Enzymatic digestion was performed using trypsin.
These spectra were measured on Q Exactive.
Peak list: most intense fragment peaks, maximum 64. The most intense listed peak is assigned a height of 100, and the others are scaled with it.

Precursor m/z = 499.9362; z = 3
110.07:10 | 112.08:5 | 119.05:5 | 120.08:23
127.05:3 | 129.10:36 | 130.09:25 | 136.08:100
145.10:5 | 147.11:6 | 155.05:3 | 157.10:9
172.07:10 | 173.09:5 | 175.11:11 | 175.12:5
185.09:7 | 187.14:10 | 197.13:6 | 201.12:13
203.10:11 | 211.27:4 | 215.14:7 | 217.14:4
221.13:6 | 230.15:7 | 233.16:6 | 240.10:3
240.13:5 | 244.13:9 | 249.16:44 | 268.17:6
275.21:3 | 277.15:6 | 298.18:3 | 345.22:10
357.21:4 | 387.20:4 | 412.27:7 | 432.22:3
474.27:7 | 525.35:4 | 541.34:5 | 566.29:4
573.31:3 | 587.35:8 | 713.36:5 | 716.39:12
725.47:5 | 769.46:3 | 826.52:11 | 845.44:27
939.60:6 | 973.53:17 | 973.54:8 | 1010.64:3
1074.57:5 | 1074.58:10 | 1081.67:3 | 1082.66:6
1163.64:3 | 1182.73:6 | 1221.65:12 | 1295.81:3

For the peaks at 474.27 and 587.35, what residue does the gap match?
The match is leucine or isoleucine (L/I): gap 113.08, residue mass 113.08.

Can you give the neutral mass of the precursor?
M = (m/z − 1.00728) × 3 = 1496.787 Da.

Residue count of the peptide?
Its length is 12 residues.

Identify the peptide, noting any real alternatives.
YLFTKEELEGLR [99%]

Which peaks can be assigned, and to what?
175.12 (y(1)); 345.22 (y(3)); 474.27 (y(4)); 587.35 (y(5)); 716.39 (y(6)); 845.44 (y(7)); 973.53 (y(8)); 1074.58 (y(9)); 1221.65 (y(10)); 277.15 (b(2)); 249.16 (a(2)); 230.15 (TK internal); 120.08 (imm F); 136.08 (imm Y)

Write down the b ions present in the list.
b2.

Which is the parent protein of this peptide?
33 kDa chaperonin (hslO, P37565), residues 275 to 286.